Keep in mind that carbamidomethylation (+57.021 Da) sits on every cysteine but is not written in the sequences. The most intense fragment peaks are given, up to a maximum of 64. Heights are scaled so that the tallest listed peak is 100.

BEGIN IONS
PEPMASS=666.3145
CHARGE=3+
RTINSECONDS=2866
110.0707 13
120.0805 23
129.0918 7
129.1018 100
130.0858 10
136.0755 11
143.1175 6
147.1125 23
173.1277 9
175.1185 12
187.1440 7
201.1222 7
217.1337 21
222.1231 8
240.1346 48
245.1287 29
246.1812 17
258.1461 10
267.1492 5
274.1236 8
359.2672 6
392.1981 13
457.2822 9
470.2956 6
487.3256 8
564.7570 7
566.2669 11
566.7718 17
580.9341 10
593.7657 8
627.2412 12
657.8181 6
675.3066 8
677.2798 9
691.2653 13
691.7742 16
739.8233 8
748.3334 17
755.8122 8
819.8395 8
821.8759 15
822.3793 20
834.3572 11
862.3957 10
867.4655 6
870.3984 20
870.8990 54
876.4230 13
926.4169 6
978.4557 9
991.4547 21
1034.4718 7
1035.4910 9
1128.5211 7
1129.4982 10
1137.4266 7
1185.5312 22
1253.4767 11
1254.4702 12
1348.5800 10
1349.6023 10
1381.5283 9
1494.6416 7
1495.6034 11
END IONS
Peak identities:
147.1125 → y1 +K
246.1812 → y2 +V
359.2672 → y3 +L
487.3256 → y4 +Q
876.4230 → y7 +NCD
991.4547 → y8 +D
1128.5211 → y9 +H
564.7570 → y9^2
1185.5312 → y10 +G
1348.5800 → y11 +Y
748.3334 → y12^2 +F
821.8759 → y13^2 +F
870.3984 → y14^2 +P
258.1461 → b2 +KE
755.8122 → b12^2
819.8395 → b13^2 +Q
129.1018 → y1-18
130.0858 → y1-17
470.2956 → y4-17
739.8233 → y12-17^2
926.4169 → y15-17^2
240.1346 → b2-18
392.1981 → internal-PFF
110.0707 → immonium H
120.0805 → immonium F
136.0755 → immonium Y
822.3793 → y13^2 iso1
Assignment: KEPFFYGHDNCDQLVK - very high, 99%
Modified residues: only the fixed ones
Formula: C90H129N23O27S
Theoretical neutral mass: 1995.9149 Da
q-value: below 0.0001
Protein: non-specific serine/threonine protein kinase (TGME49_263070, S8GMD6)
Location: 423-438
Measured neutral mass: 1995.922 Da
Order taken from the database: K1-E2, N10-D12

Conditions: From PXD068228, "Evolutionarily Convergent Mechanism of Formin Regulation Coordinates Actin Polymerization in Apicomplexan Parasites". The biological material was derived from Toxoplasma gondii ME49. The sample: strain: ME49; extract: in-gel tryptic digest. Proteolysis was carried out with trypsin. The data come from Orbitrap Eclipse.